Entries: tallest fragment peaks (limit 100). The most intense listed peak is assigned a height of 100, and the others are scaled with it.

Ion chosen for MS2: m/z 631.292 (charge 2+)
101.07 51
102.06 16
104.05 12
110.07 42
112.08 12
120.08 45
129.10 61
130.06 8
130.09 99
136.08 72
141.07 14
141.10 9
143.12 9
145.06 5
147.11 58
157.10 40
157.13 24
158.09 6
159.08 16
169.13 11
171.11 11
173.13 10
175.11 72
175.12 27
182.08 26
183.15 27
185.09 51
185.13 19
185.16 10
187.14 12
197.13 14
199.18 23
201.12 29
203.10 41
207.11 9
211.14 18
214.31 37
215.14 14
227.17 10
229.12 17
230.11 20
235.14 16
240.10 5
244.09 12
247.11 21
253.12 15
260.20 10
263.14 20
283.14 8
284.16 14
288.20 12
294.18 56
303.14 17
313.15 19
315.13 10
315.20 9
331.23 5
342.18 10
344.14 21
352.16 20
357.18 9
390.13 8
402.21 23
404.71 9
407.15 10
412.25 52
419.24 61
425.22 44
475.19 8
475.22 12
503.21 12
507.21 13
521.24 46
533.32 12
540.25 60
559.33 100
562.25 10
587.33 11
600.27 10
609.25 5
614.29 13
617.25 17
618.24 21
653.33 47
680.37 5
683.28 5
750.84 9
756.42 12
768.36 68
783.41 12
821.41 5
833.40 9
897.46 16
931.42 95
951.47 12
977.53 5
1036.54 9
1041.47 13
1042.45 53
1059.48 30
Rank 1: TTQYDIDMFK
Confidence in the match: high, 99%
Modified residues: none | Intensity explained: 51% | Cleavages seen: 8 of 9 | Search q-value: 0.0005 | Measured neutral mass: 1260.569 Da | Residues the ladder does not order: none
Ions assigned:
Imm-Q 101.07
Imm-M 104.05
Imm-F 120.08
y1-H2O 129.10
y1-NH3 130.09
Imm-Y 136.08
y1 147.11
a2 175.11
b2-H2O 185.09
int DI-CO 201.12
b2 203.10
int DI 229.12
int TQ 230.11
y2 294.18
b3-H2O 313.15
int DID 344.14
int QYD 407.15
y3 425.22
int DIDM 475.19
int YDID 507.21
y8-H2O++ 521.24
y4 540.25
b5 609.25
y5 653.33
y6 768.36
y7 931.42
y8-H2O 1041.47
y8-NH3 1042.45
y8 1059.48

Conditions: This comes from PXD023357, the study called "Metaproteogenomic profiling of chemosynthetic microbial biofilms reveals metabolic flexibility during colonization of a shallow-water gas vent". Experimental condition: organism: microbial mat metagenome (Epsilon- and Gammaproteobacteria); material: filamentous microbial biofilm; setting: shallow-water marine gas vent, about 3 m depth; extract: total protein, Laemmli buffer and urea, in-gel trypsin digest; method: label-free nanoLC-MS/MS, C18, Q Exactive HF, data-dependent acquisition. Digested with trypsin.